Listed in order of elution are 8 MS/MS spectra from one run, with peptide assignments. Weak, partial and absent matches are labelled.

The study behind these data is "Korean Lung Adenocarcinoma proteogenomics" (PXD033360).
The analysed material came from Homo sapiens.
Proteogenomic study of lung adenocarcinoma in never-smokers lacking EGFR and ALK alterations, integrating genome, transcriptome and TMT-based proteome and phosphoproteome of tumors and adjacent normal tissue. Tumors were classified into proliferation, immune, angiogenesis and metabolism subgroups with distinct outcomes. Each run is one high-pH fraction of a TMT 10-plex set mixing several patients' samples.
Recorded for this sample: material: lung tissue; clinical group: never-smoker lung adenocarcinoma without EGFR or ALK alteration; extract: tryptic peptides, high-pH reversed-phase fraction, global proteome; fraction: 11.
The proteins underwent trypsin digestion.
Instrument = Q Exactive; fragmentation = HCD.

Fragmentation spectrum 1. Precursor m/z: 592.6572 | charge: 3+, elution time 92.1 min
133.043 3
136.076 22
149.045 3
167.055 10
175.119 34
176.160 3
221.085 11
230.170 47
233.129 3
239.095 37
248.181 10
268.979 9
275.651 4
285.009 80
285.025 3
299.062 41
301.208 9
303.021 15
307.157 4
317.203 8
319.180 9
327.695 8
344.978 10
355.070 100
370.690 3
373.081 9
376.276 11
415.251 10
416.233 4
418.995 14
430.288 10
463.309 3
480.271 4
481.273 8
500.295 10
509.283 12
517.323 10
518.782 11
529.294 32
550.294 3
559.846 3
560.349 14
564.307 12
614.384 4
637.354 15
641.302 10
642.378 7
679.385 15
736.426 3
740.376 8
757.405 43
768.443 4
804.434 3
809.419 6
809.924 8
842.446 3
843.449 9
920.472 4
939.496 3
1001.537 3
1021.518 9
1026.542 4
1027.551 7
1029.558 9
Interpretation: [+229.1629]-ANNIDYTVHSVRR via the M+2 peak
Probability correct: 99%
Mods: a TMT 6/10/11-plex tag on the N-terminus
Chemical formula: C73[13C]4H125N24[15N]O23
Matched intensity: 36%
Cleavages seen: 11 of 12
Fragment ions:
133.043 3 n/a
136.076 22 imm. Y
149.045 3 n/a
167.055 10 n/a
175.119 34 y1+
176.160 3 n/a
221.085 11 n/a
230.170 47 tag ion
233.129 3 n/a
239.095 37 n/a
248.181 10 n/a
268.979 9 n/a
275.651 4 n/a
285.009 80 n/a
285.025 3 n/a
299.062 41 n/a
301.208 9 b1+
303.021 15 n/a
307.157 4 n/a
317.203 8 n/a
319.180 9 y5-NH3++
327.695 8 y5++
344.978 10 n/a
355.070 100 n/a
370.690 3 n/a
373.081 9 n/a
376.276 11 n/a
415.251 10 b2+
416.233 4 n/a
418.995 14 n/a
430.288 10 y3+
463.309 3 n/a
480.271 4 internal HSVR
481.273 8 n/a
500.295 10 y4-NH3+
509.283 12 y8++
517.323 10 y4+
518.782 11 n/a
529.294 32 b3+
550.294 3 n/a
559.846 3 n/a
560.349 14 n/a
564.307 12 n/a
614.384 4 a4+
637.354 15 y5-NH3+
641.302 10 n/a
642.378 7 b4+
679.385 15 n/a
736.426 3 y6-NH3+
740.376 8 b5-NH3+
757.405 43 b5+
768.443 4 n/a
804.434 3 n/a
809.419 6 n/a
809.924 8 n/a
842.446 3 n/a
843.449 9 n/a
920.472 4 b6+
939.496 3 n/a
1001.537 3 n/a
1021.518 9 b7+
1026.542 4 n/a
1027.551 7 n/a
1029.558 9 n/a

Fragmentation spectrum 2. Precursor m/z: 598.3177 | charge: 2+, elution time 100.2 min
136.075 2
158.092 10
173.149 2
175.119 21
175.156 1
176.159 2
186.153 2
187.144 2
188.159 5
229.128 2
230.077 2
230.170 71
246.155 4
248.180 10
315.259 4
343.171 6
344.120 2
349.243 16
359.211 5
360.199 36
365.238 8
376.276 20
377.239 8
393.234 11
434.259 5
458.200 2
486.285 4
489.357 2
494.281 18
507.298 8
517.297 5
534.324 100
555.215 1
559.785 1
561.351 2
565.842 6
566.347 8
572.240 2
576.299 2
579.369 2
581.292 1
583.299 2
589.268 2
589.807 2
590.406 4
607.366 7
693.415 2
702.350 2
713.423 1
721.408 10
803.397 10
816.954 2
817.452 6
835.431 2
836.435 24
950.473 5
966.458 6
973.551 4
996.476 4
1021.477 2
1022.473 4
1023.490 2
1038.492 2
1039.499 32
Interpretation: [+229.1629]-YTLNDNAR
Probability correct: 99%
Mods: a TMT 6/10/11-plex tag on the N-terminus
Chemical formula: C48[13C]4H83N14[15N]O17
Matched intensity: 47%
Cleavages seen: 7 of 7
Fragment ions:
136.075 2 imm. Y
158.092 10 y1-NH3+
173.149 2 n/a
175.119 21 y1+
175.156 1 n/a
176.159 2 n/a
186.153 2 n/a
187.144 2 n/a
188.159 5 n/a
229.128 2 y2-NH3+
230.077 2 n/a
230.170 71 tag ion
246.155 4 y2+
248.180 10 n/a
315.259 4 n/a
343.171 6 y3-NH3+
344.120 2 internal NDN
349.243 16 n/a
359.211 5 n/a
360.199 36 y3+
365.238 8 a1+
376.276 20 n/a
377.239 8 n/a
393.234 11 b1+
434.259 5 n/a
458.200 2 y4-NH3+
486.285 4 n/a
489.357 2 n/a
494.281 18 b2+
507.298 8 n/a
517.297 5 n/a
534.324 100 n/a
555.215 1 n/a
559.785 1 n/a
561.351 2 n/a
565.842 6 n/a
566.347 8 n/a
572.240 2 y5-NH3+
576.299 2 n/a
579.369 2 a3+
581.292 1 n/a
583.299 2 n/a
589.268 2 y5+
589.807 2 precursor-NH3++
590.406 4 n/a
607.366 7 b3+
693.415 2 a4+
702.350 2 y6+
713.423 1 n/a
721.408 10 b4+
803.397 10 y7+
816.954 2 n/a
817.452 6 n/a
835.431 2 n/a
836.435 24 b5+
950.473 5 b6+
966.458 6 n/a
973.551 4 n/a
996.476 4 n/a
1021.477 2 n/a
1022.473 4 n/a
1023.490 2 n/a
1038.492 2 n/a
1039.499 32 n/a

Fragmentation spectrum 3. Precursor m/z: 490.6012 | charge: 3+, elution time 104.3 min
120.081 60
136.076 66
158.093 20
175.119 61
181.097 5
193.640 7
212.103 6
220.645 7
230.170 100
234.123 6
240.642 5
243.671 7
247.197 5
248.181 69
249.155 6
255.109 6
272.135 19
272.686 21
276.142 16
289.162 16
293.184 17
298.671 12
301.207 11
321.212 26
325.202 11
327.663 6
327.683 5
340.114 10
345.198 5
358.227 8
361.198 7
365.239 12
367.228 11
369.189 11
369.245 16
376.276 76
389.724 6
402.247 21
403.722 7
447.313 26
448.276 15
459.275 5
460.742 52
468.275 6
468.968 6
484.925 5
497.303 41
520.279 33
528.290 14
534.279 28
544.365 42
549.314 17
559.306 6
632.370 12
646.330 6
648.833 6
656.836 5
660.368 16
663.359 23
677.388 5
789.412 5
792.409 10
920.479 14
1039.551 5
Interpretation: [+229.1629]-RQYENFINR via the M+1 peak
Probability correct: 99%
Mods: a TMT 6/10/11-plex tag on the N-terminus
Chemical formula: C62[13C]4H102N19[15N]O18
Matched intensity: 50%
Cleavages seen: 7 of 8
Fragment ions:
120.081 60 imm. F
136.076 66 imm. Y
158.093 20 y1-NH3+
175.119 61 y1+
181.097 5 n/a
193.640 7 b1++
212.103 6 n/a
220.645 7 n/a
230.170 100 tag ion
234.123 6 n/a
240.642 5 n/a
243.671 7 n/a
247.197 5 n/a
248.181 69 n/a
249.155 6 b2-NH3++
255.109 6 n/a
272.135 19 y2-NH3+
272.686 21 n/a
276.142 16 n/a
289.162 16 y2+
293.184 17 n/a
298.671 12 n/a
301.207 11 n/a
321.212 26 n/a
325.202 11 n/a
327.663 6 n/a
327.683 5 n/a
340.114 10 n/a
345.198 5 n/a
358.227 8 n/a
361.198 7 n/a
365.239 12 n/a
367.228 11 n/a
369.189 11 n/a
369.245 16 n/a
376.276 76 n/a
389.724 6 n/a
402.247 21 y3+
403.722 7 b4++
447.313 26 n/a
448.276 15 n/a
459.275 5 n/a
460.742 52 b5++
468.275 6 n/a
468.968 6 n/a
484.925 5 n/a
497.303 41 b2-NH3+
520.279 33 n/a
528.290 14 n/a
534.279 28 b6++
544.365 42 n/a
549.314 17 y4+
559.306 6 n/a
632.370 12 n/a
646.330 6 y5-NH3+
648.833 6 n/a
656.836 5 n/a
660.368 16 b3-NH3+
663.359 23 y5+
677.388 5 b3+
789.412 5 b4-NH3+
792.409 10 y6+
920.479 14 b5+
1039.551 5 n/a

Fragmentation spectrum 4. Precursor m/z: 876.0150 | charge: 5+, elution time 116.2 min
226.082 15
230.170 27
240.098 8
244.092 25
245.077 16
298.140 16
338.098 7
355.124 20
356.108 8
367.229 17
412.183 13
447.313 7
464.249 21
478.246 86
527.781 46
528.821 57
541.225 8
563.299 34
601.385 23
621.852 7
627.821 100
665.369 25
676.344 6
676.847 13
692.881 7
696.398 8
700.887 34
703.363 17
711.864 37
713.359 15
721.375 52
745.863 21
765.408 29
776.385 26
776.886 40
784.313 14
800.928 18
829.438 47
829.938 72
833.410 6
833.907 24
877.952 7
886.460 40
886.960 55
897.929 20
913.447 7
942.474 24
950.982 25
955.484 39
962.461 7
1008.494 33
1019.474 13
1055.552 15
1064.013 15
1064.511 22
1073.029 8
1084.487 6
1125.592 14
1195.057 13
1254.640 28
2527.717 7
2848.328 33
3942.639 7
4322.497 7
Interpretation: [+229.1629]-TAMSTPHVAEPAENEQDEQDENGAEASADLRADAM[+15.9949]AK[+229.1629] via the M+2 peak
Probability correct: 70%
Next best: [+229.1629]-TAMSTPHVAEPAENEQDEQDEN[+0.9840]GAEASADLRADAM[+15.9949]AK[+229.1629] via the M+1 peak [15%]
A deamidated peptide is hard to tell from a heavier isotope of the unmodified one.
Fragment ions for the first candidate:
226.082 15 n/a
230.170 27 tag ion
240.098 8 n/a
244.092 25 n/a
245.077 16 n/a
298.140 16 internal AEP
338.098 7 n/a
355.124 20 n/a
356.108 8 n/a
367.229 17 n/a
412.183 13 internal PAEN
447.313 7 y2+
464.249 21 n/a
478.246 86 b7++
527.781 46 b8++
528.821 57 n/a
541.225 8 internal PAENE
563.299 34 b9++
601.385 23 y4-CH4SO+
621.852 7 n/a
627.821 100 b10++
665.369 25 n/a
676.344 6 b11++
676.847 13 b11++ isotope
692.881 7 n/a
696.398 8 n/a
700.887 34 n/a
703.363 17 b5-H2O+
711.864 37 b12++
713.359 15 n/a
721.375 52 b5+
745.863 21 n/a
765.408 29 n/a
776.385 26 b13++
776.886 40 b13++ isotope
784.313 14 n/a
800.928 18 n/a
829.438 47 n/a
829.938 72 n/a
833.410 6 b14++
833.907 24 b14++ isotope
877.952 7 n/a
886.460 40 n/a
886.960 55 n/a
897.929 20 b15++
913.447 7 n/a
942.474 24 n/a
950.982 25 n/a
955.484 39 b7+
962.461 7 n/a
1008.494 33 n/a
1019.474 13 b17++
1055.552 15 n/a
1064.013 15 n/a
1064.511 22 n/a
1073.029 8 n/a
1084.487 6 n/a
1125.592 14 b9+
1195.057 13 n/a
1254.640 28 b10+
2527.717 7 n/a
2848.328 33 n/a
3942.639 7 n/a
4322.497 7 n/a

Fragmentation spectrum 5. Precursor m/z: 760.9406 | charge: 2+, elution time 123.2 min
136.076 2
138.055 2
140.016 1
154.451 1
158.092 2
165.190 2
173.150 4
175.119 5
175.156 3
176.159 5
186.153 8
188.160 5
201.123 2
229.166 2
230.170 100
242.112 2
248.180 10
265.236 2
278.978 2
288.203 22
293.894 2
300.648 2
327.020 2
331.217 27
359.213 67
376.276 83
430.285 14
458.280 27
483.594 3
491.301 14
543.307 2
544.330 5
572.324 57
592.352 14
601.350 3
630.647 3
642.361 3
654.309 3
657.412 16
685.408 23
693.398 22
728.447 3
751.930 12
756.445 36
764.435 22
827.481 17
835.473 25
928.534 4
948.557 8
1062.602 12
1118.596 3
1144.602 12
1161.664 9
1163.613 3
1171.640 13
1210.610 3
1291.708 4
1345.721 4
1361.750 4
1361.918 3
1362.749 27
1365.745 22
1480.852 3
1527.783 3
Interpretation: [+229.1629]-EVNLAATTDK[+229.1629] via the M+1 peak
Probability correct: 99%
Mods: a TMT 6/10/11-plex tag on the N-terminus and a TMT 6/10/11-plex tag on K10
Chemical formula: C60[13C]8H116N14[15N]2O22
Matched intensity: 76%
Cleavages seen: 9 of 9
Fragment ions:
136.076 2 n/a
138.055 2 n/a
140.016 1 n/a
154.451 1 n/a
158.092 2 n/a
165.190 2 n/a
173.150 4 n/a
175.119 5 n/a
175.156 3 n/a
176.159 5 n/a
186.153 8 n/a
188.160 5 n/a
201.123 2 n/a
229.166 2 n/a
230.170 100 tag ion
242.112 2 n/a
248.180 10 n/a
265.236 2 n/a
278.978 2 n/a
288.203 22 n/a
293.894 2 n/a
300.648 2 n/a
327.020 2 n/a
331.217 27 a1+
359.213 67 b1+
376.276 83 y1+
430.285 14 a2+
458.280 27 b2+
483.594 3 n/a
491.301 14 y2+
543.307 2 n/a
544.330 5 a3+
572.324 57 b3+
592.352 14 y3+
601.350 3 n/a
630.647 3 n/a
642.361 3 n/a
654.309 3 n/a
657.412 16 a4+
685.408 23 b4+
693.398 22 y4+
728.447 3 a5+
751.930 12 precursor-NH3++
756.445 36 b5+
764.435 22 y5+
827.481 17 b6+
835.473 25 y6+
928.534 4 b7+
948.557 8 y7+
1062.602 12 y8+
1118.596 3 n/a
1144.602 12 b9+
1161.664 9 y9+
1163.613 3 n/a
1171.640 13 n/a
1210.610 3 n/a
1291.708 4 n/a
1345.721 4 n/a
1361.750 4 n/a
1361.918 3 n/a
1362.749 27 n/a
1365.745 22 n/a
1480.852 3 n/a
1527.783 3 n/a

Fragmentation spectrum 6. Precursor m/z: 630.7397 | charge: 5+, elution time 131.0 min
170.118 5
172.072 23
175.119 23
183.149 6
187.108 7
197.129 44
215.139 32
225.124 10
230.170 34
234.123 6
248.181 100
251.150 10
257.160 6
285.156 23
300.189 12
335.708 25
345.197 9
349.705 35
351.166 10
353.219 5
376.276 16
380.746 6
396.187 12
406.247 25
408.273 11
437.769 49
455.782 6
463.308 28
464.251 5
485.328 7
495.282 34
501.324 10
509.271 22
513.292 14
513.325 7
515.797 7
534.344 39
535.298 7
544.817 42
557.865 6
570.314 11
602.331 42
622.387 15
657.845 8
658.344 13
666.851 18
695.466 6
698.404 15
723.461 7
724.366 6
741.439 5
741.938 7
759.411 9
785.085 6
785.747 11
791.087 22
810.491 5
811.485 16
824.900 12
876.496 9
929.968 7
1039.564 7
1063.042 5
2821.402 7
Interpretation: [+229.1629]-EIGNLLHPSVPISNDEDVDNK[+229.1629]VER via the M+2 peak
Probability correct: 85%
Mods: a TMT 6/10/11-plex tag on the N-terminus and a TMT 6/10/11-plex tag on K21
Chemical formula: C130[13C]8H225N35[15N]2O46
Matched intensity: 33%
Cleavages seen: 10 of 23
Fragment ions:
170.118 5 n/a
172.072 23 n/a
175.119 23 y1+
183.149 6 n/a
187.108 7 n/a
197.129 44 n/a
215.139 32 n/a
225.124 10 n/a
230.170 34 tag ion
234.123 6 n/a
248.181 100 n/a
251.150 10 n/a
257.160 6 n/a
285.156 23 internal IGN
300.189 12 n/a
335.708 25 n/a
345.197 9 n/a
349.705 35 n/a
351.166 10 n/a
353.219 5 n/a
376.276 16 n/a
380.746 6 y4++
396.187 12 n/a
406.247 25 n/a
408.273 11 n/a
437.769 49 y5++
455.782 6 n/a
463.308 28 n/a
464.251 5 n/a
485.328 7 n/a
495.282 34 y6++
501.324 10 a3+
509.271 22 n/a
513.292 14 n/a
513.325 7 n/a
515.797 7 n/a
534.344 39 n/a
535.298 7 n/a
544.817 42 y7++
557.865 6 n/a
570.314 11 n/a
602.331 42 y8++
622.387 15 n/a
657.845 8 y9-H2O++
658.344 13 y9-NH3++
666.851 18 y9++
695.466 6 n/a
698.404 15 n/a
723.461 7 n/a
724.366 6 y10++
741.439 5 b12-H2O++
741.938 7 b12-H2O++ isotope
759.411 9 n/a
785.085 6 n/a
785.747 11 n/a
791.087 22 n/a
810.491 5 n/a
811.485 16 n/a
824.900 12 y12++
876.496 9 n/a
929.968 7 y14++
1039.564 7 n/a
1063.042 5 y17-NH3++
2821.402 7 n/a

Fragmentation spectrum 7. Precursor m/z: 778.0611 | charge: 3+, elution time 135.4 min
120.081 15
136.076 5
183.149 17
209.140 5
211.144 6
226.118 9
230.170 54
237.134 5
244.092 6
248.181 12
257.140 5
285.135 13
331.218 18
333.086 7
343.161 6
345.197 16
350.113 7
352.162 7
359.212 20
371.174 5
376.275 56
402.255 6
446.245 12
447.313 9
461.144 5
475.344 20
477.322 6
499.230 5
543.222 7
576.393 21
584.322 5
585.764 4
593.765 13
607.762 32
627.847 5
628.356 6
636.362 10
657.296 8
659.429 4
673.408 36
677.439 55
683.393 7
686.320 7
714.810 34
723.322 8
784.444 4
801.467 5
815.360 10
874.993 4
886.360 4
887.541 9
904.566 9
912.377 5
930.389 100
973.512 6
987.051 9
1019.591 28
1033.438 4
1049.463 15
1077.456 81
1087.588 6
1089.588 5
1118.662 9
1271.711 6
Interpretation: [+229.1629]-DTE[-18.0106]EEDFHVDQVTTVK[+229.1629]
Probability correct: 40%
Next best: [+229.1629]-DTEE[-18.0106]EDFHVDQVTTVK[+229.1629] [40%]
Too few site-determining ions to place the modification firmly.
Fragment ions for the first candidate:
120.081 15 imm. F
136.076 5 n/a
183.149 17 n/a
209.140 5 internal HV-CO
211.144 6 n/a
226.118 9 n/a
230.170 54 tag ion
237.134 5 internal HV
244.092 6 internal DQ
248.181 12 n/a
257.140 5 internal FH-CO
285.135 13 internal FH
331.218 18 n/a
333.086 7 n/a
343.161 6 internal VDQ
345.197 16 b1+
350.113 7 n/a
352.162 7 internal HVD
359.212 20 n/a
371.174 5 n/a
376.275 56 y1+
402.255 6 n/a
446.245 12 b2+
447.313 9 n/a
461.144 5 n/a
475.344 20 y2+
477.322 6 n/a
499.230 5 internal DFHV
543.222 7 n/a
576.393 21 y3+
584.322 5 n/a
585.764 4 n/a
593.765 13 n/a
607.762 32 b8++
627.847 5 n/a
628.356 6 n/a
636.362 10 n/a
657.296 8 b9++
659.429 4 y4-H2O+
673.408 36 n/a
677.439 55 y4+
683.393 7 n/a
686.320 7 b4+
714.810 34 b10++
723.322 8 n/a
784.444 4 n/a
801.467 5 n/a
815.360 10 b5+
874.993 4 n/a
886.360 4 n/a
887.541 9 y6-NH3+
904.566 9 y6+
912.377 5 b6-H2O+
930.389 100 b6+
973.512 6 n/a
987.051 9 n/a
1019.591 28 y7+
1033.438 4 n/a
1049.463 15 a7+
1077.456 81 b7+
1087.588 6 n/a
1089.588 5 n/a
1118.662 9 y8+
1271.711 6 n/a

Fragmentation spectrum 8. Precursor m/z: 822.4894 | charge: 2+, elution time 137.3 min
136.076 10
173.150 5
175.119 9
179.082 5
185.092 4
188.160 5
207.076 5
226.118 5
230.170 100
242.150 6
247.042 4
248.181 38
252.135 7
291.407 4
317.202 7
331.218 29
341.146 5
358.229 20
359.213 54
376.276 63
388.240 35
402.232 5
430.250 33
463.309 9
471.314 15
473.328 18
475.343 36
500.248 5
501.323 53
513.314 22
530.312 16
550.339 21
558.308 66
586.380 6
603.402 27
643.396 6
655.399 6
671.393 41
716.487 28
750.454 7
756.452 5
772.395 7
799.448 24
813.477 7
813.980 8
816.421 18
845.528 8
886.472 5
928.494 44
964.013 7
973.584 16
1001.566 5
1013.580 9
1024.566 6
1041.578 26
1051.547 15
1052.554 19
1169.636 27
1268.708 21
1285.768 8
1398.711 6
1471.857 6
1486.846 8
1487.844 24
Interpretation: [+229.1629]-EAQLQELQVK[+229.1629]
Probability correct: 99%
Mods: a TMT 6/10/11-plex tag on the N-terminus and a TMT 6/10/11-plex tag on K10
Chemical formula: C67[13C]8H128N16[15N]2O22
Matched intensity: 61%
Cleavages seen: 9 of 9
Fragment ions:
136.076 10 n/a
173.150 5 n/a
175.119 9 n/a
179.082 5 n/a
185.092 4 n/a
188.160 5 n/a
207.076 5 n/a
226.118 5 n/a
230.170 100 tag ion
242.150 6 internal QL
247.042 4 n/a
248.181 38 n/a
252.135 7 n/a
291.407 4 n/a
317.202 7 n/a
331.218 29 a1+
341.146 5 n/a
358.229 20 n/a
359.213 54 b1+
376.276 63 y1+
388.240 35 n/a
402.232 5 n/a
430.250 33 b2+
463.309 9 n/a
471.314 15 n/a
473.328 18 n/a
475.343 36 y2+
500.248 5 n/a
501.323 53 n/a
513.314 22 n/a
530.312 16 a3+
550.339 21 n/a
558.308 66 b3+
586.380 6 y3-NH3+
603.402 27 y3+
643.396 6 a4+
655.399 6 n/a
671.393 41 b4+
716.487 28 y4+
750.454 7 n/a
756.452 5 n/a
772.395 7 n/a
799.448 24 b5+
813.477 7 precursor-H2O++
813.980 8 precursor-NH3++
816.421 18 n/a
845.528 8 y5+
886.472 5 n/a
928.494 44 b6+
964.013 7 n/a
973.584 16 y6+
1001.566 5 n/a
1013.580 9 a7+
1024.566 6 n/a
1041.578 26 b7+
1051.547 15 n/a
1052.554 19 n/a
1169.636 27 b8+
1268.708 21 b9+
1285.768 8 y9+
1398.711 6 n/a
1471.857 6 n/a
1486.846 8 n/a
1487.844 24 n/a